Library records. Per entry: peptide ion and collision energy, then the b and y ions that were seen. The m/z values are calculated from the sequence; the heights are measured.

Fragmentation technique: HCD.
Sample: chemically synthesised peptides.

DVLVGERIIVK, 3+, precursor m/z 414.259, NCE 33
147.113 = 100% y1
215.103 = 51% b2
246.181 = 23% y2
314.729 = 2% y5^2+
328.187 = 7% b3
407.761 = 29% y7^2+
457.295 = 63% y8^2+
513.837 = 78% y9^2+
628.450 = 6% y5
814.515 = 65% y7
913.583 = 14% y8

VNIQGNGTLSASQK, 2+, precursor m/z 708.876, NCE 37
147.113 = 6% y1
214.119 = 100% b2
275.171 = 6% y2
327.203 = 11% b3
362.203 = 22% y3
433.241 = 13% y4
520.273 = 28% y5
545.778 = 1% y11^2+
633.357 = 12% y6
734.404 = 5% y7
791.426 = 13% y8
905.469 = 7% y9
962.490 = 31% y10
1090.549 = 7% y11
1203.633 = 4% y12

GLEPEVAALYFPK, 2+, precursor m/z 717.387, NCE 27
147.113 = 1% y1
171.113 = 33% b2
244.166 = 13% y2
300.155 = 8% b3
391.234 = 8% y3
397.208 = 3% b4
405.231 = 1% y7^2+
454.766 = 1% y8^2+
519.287 = 1% y9^2+
526.251 = 1% b5
554.297 = 6% y4
567.813 = 100% y10^2+
625.319 = 3% b6
632.335 = 1% y11^2+
667.381 = 5% y5
696.356 = 1% b7
738.419 = 10% y6
767.393 = 1% b8
809.456 = 17% y7
880.477 = 1% b9
908.524 = 10% y8
1037.567 = 4% y9
1043.541 = 1% b10
1134.619 = 31% y10
1190.609 = 1% b11
1263.662 = 2% y11